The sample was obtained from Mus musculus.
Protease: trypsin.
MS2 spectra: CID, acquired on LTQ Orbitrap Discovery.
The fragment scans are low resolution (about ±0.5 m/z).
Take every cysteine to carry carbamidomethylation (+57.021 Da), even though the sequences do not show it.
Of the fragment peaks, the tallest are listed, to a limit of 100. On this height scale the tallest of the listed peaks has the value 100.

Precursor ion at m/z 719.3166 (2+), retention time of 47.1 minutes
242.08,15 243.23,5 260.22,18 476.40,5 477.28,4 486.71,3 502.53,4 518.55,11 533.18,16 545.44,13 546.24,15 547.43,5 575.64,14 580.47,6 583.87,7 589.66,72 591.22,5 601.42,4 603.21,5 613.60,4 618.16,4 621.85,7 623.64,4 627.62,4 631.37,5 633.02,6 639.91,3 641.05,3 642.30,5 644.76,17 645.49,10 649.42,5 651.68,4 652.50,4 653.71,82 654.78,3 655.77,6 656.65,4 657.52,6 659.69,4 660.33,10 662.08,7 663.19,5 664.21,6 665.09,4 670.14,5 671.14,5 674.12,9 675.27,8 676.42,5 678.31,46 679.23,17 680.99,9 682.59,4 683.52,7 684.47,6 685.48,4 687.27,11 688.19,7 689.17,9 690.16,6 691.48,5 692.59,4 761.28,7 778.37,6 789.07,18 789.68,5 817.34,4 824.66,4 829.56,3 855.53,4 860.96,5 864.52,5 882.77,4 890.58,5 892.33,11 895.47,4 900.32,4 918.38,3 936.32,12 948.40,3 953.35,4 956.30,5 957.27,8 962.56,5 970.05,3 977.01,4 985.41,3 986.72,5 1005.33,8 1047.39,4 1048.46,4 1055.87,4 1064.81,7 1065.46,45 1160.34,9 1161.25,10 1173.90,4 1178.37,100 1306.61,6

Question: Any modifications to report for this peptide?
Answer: Modified: yes (oxidation on M8).

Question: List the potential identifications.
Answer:
1. MEGDLNEM[+15.9949]EIQL | high, 95%

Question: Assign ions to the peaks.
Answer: b(10) (1178.37), b(9) (1065.46), b(7) (789.07), y(2) (260.22), b(5) (546.24), y(2)-H2O (242.08), b(8) (936.32), y(7) (892.33), b(6) (660.33), b(10)-H2O or y(10)-NH3 (1160.34), y(6) (778.37), y(5) (649.42), y(5)-H2O (631.37), b(5) isotope (547.43), b(6)-H2O (642.30), b(9)-H2O (1047.39), b(8)-H2O (918.38)